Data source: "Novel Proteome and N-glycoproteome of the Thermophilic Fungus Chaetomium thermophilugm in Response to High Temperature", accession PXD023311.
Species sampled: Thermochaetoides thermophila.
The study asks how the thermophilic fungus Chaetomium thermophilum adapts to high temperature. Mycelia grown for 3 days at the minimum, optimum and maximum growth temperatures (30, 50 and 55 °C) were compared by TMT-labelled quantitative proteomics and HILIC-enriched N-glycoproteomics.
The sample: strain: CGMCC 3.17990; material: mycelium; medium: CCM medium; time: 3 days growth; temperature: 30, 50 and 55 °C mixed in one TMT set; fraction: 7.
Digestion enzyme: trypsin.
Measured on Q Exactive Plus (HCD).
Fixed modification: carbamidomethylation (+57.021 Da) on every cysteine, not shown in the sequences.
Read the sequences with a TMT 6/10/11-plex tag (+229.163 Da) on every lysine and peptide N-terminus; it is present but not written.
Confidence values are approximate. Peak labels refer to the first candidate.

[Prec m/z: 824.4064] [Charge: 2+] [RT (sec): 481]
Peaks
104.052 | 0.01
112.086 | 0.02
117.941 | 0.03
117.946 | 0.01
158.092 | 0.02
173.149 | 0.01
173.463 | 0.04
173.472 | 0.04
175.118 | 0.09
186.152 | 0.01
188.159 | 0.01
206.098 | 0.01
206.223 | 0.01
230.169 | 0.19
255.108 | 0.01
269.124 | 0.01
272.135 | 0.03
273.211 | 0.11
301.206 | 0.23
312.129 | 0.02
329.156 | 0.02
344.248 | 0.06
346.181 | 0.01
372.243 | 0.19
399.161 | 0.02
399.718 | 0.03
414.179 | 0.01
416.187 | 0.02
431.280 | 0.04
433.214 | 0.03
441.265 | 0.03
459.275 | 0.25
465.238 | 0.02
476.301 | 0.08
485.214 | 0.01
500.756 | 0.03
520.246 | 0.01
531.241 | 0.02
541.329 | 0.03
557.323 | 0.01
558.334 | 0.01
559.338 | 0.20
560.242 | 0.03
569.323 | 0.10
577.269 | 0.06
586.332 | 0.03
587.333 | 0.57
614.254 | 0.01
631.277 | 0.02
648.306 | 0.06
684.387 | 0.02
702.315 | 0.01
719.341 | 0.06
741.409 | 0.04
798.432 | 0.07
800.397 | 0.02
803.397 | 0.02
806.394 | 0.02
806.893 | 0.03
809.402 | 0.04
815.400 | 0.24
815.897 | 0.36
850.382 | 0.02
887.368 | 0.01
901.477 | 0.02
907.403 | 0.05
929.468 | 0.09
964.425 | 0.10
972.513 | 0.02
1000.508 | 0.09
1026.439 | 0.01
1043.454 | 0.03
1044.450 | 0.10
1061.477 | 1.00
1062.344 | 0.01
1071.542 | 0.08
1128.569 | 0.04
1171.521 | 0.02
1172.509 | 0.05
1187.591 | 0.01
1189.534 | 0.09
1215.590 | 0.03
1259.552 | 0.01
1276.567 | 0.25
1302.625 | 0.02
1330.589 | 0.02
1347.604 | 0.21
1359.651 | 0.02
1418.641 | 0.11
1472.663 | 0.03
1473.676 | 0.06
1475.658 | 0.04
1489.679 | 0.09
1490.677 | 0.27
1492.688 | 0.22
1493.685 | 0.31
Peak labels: 175.118: y1 +R, 346.181: y3 +GN, 433.214: y4 +S, 520.246: y5 +S, 577.269: y6 +G, 648.306: y7 +A, 719.341: y8 +A, 850.382: y9 +M, 907.403: y10 +G, 964.425: y11 +G, 1061.477: y12 +P, 531.241: y12(2+), 1189.534: y13 +Q, 1276.567: y14 +S, 1347.604: y15 +A, 301.206: b1 +A, 372.243: b2 +A, 459.275: b3 +S, 587.333: b4 +Q, 684.387: b5 +P, 741.409: b6 +G, 798.432: b7 +G, 929.468: b8 +M, 1000.508: b9 +A, 1071.542: b10 +A, 1128.569: b11 +G, 1215.590: b12 +S, 1302.625: b13 +S, 1359.651: b14 +G, 158.092: y1-NH3, 272.135: y2-NH3, 329.156: y3-NH3, 416.187: y4-NH3, 560.242: y6-NH3, 631.277: y7-NH3, 702.315: y8-NH3, 1044.450: y12-NH3, 1171.521: y13-H2O, 1172.509: y13-NH3, 1330.589: y15-NH3, 441.265: b3-H2O, 569.323: b4-H2O, 273.211: a1, 344.248: a2, 431.280: a3, 559.338: a4, 901.477: a8, 972.513: a9, 815.400: p-H2O(2+), 815.897: p-NH3(2+), 414.179: internal-PGGMA, 485.214: internal-PGGMAA, 104.052: immonium M, 112.086: immonium R-NH3, 230.169: whole tag
Putative peptide: AASQPGGMAAGSSGNR
Confidence: confident
Modifications: only the fixed ones
Formula: C62[13C]4H111N22[15N]O24S
Calculated monoisotopic mass: 1646.7998 Da
Share of listed intensity explained: 75%
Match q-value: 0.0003
Source protein: ER membrane protein SH3 (CTHT_0067020, G0SGN8)
Precursor neutral mass: 1646.798 Da
Order taken from the database: none